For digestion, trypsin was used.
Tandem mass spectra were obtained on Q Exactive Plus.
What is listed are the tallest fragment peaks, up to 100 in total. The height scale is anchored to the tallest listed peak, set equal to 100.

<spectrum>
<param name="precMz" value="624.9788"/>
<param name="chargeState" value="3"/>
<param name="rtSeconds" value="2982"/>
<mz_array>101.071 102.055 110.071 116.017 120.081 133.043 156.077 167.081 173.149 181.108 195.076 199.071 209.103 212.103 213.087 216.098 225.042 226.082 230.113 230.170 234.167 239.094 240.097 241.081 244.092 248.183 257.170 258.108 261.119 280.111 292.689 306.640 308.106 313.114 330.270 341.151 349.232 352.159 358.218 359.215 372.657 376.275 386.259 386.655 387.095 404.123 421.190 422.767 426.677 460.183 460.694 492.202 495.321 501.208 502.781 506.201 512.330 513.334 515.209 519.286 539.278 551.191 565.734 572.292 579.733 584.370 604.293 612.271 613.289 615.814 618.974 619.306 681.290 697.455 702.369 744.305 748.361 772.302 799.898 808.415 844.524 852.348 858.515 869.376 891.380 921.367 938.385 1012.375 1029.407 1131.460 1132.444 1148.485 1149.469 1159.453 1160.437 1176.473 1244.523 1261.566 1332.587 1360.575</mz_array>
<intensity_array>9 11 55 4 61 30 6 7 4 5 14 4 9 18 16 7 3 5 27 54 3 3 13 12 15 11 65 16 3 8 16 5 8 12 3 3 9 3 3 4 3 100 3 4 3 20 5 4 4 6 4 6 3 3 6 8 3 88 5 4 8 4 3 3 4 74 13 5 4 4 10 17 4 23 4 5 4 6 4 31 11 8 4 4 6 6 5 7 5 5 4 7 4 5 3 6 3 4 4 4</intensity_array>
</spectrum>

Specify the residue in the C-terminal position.
That is lysine (K).

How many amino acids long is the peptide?
It has 13 residues.

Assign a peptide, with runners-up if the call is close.
QEPDRNEC[Carbamidomethyl]FLAHK[TMT6plex]
Conf.: 0.99

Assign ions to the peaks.
376.275: y1, 513.334: y2, 257.170: y2^2, 584.370: y3, 292.689: y3^2, 697.455: y4, 349.232: y4^2, 844.524: y5, 422.767: y5^2, 502.781: y6^2, 702.369: y9^2, 808.415: y11^2, 539.278: y11^3, 258.108: b2, 869.376: b7, 1029.407: b8, 515.209: b8^2, 1176.473: b9, 495.321: y2-H2O, 615.814: y8-NH3^2, 799.898: y11-NH3^2, 240.097: b2-H2O, 241.081: b2-NH3, 852.348: b7-NH3, 426.677: b7-NH3^2, 1012.375: b8-NH3, 506.201: b8-H2O^2, 1159.453: b9-NH3, 579.733: b9-H2O^2, 101.071: a1, 230.113: a2, 1148.485: a9, 618.974: parent-H2O^3, 619.306: parent-NH3^3, 181.108: internal AH-CO, 209.103: internal AH, 213.087: internal PD, 216.098: internal NE-CO, 226.082: internal NE-H2O, 244.092: internal NE, 280.111: internal C[Carbamidomethyl]F-CO, 308.106: internal C[Carbamidomethyl]F, 404.123: internal NEC[Carbamidomethyl], 421.190: internal C[Carbamidomethyl]FL, 551.191: internal NEC[Carbamidomethyl]F, 612.271: internal PDRNE, 772.302: internal PDRNEC[Carbamidomethyl], 102.055: imm(E), 110.071: imm(H), 120.081: imm(F), 133.043: imm(C(cam)), 230.170: whole tag